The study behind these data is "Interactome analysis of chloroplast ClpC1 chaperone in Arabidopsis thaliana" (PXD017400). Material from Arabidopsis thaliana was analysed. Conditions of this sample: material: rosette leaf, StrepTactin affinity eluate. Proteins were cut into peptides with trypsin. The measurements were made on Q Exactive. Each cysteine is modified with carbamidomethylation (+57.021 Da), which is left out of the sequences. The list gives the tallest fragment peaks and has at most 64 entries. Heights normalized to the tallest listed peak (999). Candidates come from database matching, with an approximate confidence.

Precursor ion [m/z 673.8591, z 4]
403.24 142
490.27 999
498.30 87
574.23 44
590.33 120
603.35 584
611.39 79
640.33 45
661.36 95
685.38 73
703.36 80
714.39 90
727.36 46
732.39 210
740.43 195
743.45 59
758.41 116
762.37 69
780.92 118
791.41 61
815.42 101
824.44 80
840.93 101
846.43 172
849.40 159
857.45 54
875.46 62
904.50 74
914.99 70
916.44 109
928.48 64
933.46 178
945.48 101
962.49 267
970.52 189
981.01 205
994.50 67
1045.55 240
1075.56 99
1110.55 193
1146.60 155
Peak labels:
- y4, 490.27
- y5 +L, 603.35
- y6 +E, 732.39
- y7 +N, 846.43
- y8 +S, 933.46
- b5, 574.23
- b7 +KF, 849.40
- b8 +L, 962.49
- b9 +L, 1075.56
- b10 +A, 1146.60
- b18++, 981.01
- b19++ +E, 1045.55
- y6-H2O, 714.39
- y8-NH3, 916.44
- y16-NH3++, 857.45
- b15-NH3++, 815.42
- b17-H2O++, 914.99
Ranked matches: {"SIEDEKFLLADKVASLSNELSVER": "good"}
Elemental formula: C117H194N30O42
Monoisotopic mass: 2691.3967 Da
Error: +3.9 ppm
Explained intensity: 62%
Bonds covered: 10 of 23
Observed mass: 2691.407 Da
Stretches of unproven order: S1-E5, K6-F7, D11-L16, S21-R24